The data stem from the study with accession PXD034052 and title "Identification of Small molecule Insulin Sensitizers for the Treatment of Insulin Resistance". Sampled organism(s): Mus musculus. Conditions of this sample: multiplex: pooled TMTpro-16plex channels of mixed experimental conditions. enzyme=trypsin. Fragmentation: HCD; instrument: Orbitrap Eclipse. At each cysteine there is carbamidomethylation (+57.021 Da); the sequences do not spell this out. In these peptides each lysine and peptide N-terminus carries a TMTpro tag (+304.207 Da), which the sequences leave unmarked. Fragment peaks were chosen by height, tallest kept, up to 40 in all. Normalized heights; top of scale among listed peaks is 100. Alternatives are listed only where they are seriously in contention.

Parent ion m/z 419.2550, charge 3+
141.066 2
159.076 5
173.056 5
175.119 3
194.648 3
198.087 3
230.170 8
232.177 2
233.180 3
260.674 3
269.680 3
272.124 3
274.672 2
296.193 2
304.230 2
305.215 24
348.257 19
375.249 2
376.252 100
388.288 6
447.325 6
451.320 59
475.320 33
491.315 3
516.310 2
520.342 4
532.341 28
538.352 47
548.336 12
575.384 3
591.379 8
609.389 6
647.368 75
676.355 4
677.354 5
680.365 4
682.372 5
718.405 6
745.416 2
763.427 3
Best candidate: AVGDASK, probability 99%
Theoretical neutral mass: 1254.7429 Da
Share of listed intensity explained: 86%
Bond coverage: 6 of 6
Observed mass: 1254.743 Da
Residues whose order the peaks leave open: none
Peaks accounted for: int(AS-18) 141.07; int(AS) 159.08; int(GD) 173.06; y2-18(2+) 260.67; y2(2+) 269.68; int(VGD) 272.12; y3-18(2+) 296.19; intact tag 305.22; a1 348.26; b1 376.25; a2 447.33; y1 451.32; b2 475.32; y2-18 520.34; b3 532.34; y2 538.35; y3-18 591.38; y3 609.39; b4 647.37; b5 718.41; y5-18 763.43